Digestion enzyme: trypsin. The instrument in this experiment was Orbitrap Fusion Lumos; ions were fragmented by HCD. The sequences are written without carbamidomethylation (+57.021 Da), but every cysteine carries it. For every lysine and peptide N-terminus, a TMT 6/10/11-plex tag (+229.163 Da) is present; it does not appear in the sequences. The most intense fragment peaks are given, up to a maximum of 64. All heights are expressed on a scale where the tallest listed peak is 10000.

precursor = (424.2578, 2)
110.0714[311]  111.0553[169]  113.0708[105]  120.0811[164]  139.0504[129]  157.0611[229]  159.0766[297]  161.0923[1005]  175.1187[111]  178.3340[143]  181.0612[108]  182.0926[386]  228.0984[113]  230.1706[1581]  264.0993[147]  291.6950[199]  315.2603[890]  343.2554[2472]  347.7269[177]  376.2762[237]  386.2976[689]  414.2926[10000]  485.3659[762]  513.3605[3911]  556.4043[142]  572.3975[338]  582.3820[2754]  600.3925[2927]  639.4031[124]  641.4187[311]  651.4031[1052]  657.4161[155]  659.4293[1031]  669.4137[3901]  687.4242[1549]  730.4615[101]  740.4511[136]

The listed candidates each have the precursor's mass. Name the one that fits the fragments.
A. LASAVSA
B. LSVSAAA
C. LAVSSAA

C. Match counts for b and y ions: 2 for A, 3 for B and 6 for C.

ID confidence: highly likely, 95%
Marked peaks: b(2) = 414.29, b(3) = 513.36, b(5)-H2O = 669.41, b(4) = 600.39, b(4)-H2O = 582.38, b(1) = 343.26, cleaved tag = 230.17, b(5) = 687.42, a(5) = 659.43, y(2) = 161.09, a(1) = 315.26, a(3) = 485.37, a(2) = 386.30, a(4) = 572.40, SA internal = 159.08, b(6)-H2O = 740.45